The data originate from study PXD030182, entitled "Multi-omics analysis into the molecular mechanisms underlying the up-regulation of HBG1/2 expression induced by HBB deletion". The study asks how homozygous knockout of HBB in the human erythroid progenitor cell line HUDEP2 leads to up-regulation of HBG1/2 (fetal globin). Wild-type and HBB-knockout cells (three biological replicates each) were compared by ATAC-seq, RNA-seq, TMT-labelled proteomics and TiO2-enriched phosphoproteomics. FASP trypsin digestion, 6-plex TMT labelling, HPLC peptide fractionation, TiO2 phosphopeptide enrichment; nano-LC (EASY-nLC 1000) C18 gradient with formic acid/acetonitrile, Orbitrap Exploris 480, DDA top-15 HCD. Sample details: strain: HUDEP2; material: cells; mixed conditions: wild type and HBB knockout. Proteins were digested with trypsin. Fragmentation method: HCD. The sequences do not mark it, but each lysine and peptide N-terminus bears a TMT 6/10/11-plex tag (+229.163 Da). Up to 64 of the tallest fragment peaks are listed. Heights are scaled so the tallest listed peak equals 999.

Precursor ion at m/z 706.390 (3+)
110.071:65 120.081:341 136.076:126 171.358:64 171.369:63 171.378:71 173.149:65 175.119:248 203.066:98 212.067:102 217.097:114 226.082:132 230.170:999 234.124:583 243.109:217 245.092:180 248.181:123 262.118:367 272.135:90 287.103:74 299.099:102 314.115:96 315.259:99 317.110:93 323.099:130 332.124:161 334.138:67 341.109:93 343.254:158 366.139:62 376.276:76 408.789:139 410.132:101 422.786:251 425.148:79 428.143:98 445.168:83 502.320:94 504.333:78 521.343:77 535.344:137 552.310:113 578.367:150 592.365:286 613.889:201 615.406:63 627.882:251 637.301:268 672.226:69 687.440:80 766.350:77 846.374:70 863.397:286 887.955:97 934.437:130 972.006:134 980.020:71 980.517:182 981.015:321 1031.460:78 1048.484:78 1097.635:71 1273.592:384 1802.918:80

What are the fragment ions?
230.17: tag ion
1273.59: y11+
863.40: y7+
592.37: b7++
637.30: y5+
627.88: b8++
422.79: b4++
175.12: y1+
343.25: b1+
535.34: b6++
934.44: y8+
136.08: imm Y
315.26: a1+
887.96: y14++
502.32: internal SGK
272.14: y2-NH3+
1048.48: y9+
1031.46: y9-NH3+
766.35: y6+
846.37: y7-NH3+

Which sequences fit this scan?
LSGKPQNAPEGYQNR
ID confidence: 99%

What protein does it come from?
Cell division cycle protein 20 homolog (CDC20, Q12834), residues 133 to 147.